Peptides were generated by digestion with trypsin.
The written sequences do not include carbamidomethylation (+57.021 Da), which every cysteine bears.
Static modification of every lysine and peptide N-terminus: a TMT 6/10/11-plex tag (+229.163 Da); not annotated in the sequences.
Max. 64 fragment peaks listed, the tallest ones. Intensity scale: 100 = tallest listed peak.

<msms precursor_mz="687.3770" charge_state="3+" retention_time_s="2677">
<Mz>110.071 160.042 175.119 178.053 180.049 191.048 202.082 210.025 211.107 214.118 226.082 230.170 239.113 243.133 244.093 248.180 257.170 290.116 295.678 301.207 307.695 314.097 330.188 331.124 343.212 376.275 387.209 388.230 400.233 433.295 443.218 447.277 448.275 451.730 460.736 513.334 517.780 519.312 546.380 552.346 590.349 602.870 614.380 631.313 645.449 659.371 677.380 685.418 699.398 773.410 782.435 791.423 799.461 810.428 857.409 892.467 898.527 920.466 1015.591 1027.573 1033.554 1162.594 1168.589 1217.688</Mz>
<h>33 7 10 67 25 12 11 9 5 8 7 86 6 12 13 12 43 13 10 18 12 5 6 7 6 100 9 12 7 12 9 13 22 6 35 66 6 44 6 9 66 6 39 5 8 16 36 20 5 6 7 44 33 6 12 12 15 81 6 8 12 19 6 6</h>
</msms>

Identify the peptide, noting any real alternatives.
AFAASNELEVNATHK
ID confidence: high, 99%

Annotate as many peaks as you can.
y1 at 376.275 | y2 at 513.334 | y2++ at 257.170 | y3 at 614.380 | y3++ at 307.695 | y4 at 685.418 | y4++ at 343.212 | y5 at 799.461 | y5++ at 400.233 | y6 at 898.527 | y7 at 1027.573 | b1 at 301.207 | b2 at 448.275 | b3 at 519.312 | b4 at 590.349 | b5 at 677.380 | b6 at 791.423 | b7 at 920.466 | b8 at 1033.554 | b9 at 1162.594 | y5-NH3 at 782.435 | b5-H2O at 659.371 | b6-H2O at 773.410 | a7 at 892.467 | internal SN at 202.082 | internal VN at 214.118 | internal NE-H2O at 226.082 | internal TH at 239.113 | internal EL at 243.133 | internal NE at 244.093 | internal SNE at 331.124 | Imm-H at 110.071 | cleaved tag at 230.170

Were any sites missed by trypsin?
No missed cleavages.

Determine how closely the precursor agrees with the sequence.
Taking 687.3774 as the calculated m/z, the error equals -0.6 ppm.